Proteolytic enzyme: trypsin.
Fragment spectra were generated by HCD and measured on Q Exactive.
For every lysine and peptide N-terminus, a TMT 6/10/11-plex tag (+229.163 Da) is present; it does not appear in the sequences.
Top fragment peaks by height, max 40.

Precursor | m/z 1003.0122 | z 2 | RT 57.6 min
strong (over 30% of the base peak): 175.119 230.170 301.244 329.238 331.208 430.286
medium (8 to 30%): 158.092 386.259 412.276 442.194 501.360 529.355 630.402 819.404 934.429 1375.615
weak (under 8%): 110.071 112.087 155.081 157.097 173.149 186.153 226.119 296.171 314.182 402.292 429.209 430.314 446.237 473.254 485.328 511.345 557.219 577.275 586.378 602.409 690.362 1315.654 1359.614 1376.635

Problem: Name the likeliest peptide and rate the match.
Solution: VTVTPGATDDQ(+0.98)IMDGVR [99%]

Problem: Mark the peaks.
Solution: 112.09 = R-NH3 immonium | 155.08 = internal PG | 157.10 = internal GV | 158.09 = y1-NH3+ | 175.12 = y1+ | 226.12 = internal PGA | 230.17 = tag ion | 301.24 = a1+ | 314.18 = y3-NH3+ | 329.24 = b1+ | 331.21 = y3+ | 402.29 = a2+ | 412.28 = b2-H2O+ | 429.21 = y4-NH3+ | 430.29 = b2+ | 442.19 = internal PGATD | 446.24 = y4+ | 501.36 = a3+ | 511.35 = b3-H2O+ | 529.36 = b3+ | 557.22 = internal PGATDD | 577.28 = y5+ | 602.41 = a4+ | 630.40 = b4+ | 690.36 = y6+ | 819.40 = y7+ | 934.43 = y8+ | 1315.65 = b11+ | 1375.62 = y13+

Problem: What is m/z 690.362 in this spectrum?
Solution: m/z 690.362 is identified as y6+, representing the last 6 residues (IMDGVR), charge 1+.

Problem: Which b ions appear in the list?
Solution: b1, b2, b3, b4 and b11.

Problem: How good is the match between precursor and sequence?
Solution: Using the theoretical m/z of 1003.0091, one obtains an error of +3.1 ppm.

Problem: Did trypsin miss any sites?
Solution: No.